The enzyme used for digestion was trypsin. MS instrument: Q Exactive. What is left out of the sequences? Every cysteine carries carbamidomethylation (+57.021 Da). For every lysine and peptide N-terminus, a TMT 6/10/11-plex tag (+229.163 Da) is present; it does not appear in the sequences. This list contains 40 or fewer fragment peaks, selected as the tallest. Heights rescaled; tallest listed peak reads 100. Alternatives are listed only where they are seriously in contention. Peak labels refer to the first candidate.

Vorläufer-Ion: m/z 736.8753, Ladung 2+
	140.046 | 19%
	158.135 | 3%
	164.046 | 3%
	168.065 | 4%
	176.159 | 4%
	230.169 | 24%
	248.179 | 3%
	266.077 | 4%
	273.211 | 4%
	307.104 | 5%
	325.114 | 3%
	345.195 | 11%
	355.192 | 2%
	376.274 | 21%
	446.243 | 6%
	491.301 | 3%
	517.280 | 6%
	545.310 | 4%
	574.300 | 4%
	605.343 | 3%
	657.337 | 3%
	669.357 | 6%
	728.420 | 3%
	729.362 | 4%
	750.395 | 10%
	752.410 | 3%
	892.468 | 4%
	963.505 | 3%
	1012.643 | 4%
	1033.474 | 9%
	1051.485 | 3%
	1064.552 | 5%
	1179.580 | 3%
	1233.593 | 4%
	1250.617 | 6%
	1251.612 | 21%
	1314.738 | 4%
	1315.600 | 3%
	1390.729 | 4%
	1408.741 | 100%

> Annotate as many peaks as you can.
376.274: y1
491.301: y2
605.343: y3
752.410: y4
345.195: b1
446.243: b2
517.280: b3
574.300: b4
892.468: y6-CH4SO
963.505: y7-CH4SO
1064.552: y8-CH4SO
657.337: b5-CH4SO
1033.474: b8-CH4SO
230.169: intact tag

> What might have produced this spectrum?
1) DTAGM(ox)FNDK | high

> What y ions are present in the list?
y1, y2, y3 and y4.

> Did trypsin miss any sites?
No, none.

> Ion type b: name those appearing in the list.
b1, b2, b3 and b4.

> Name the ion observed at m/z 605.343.
The ion at m/z 605.343 is y3, corresponding to the last 3 residues (NDK), charge 1+.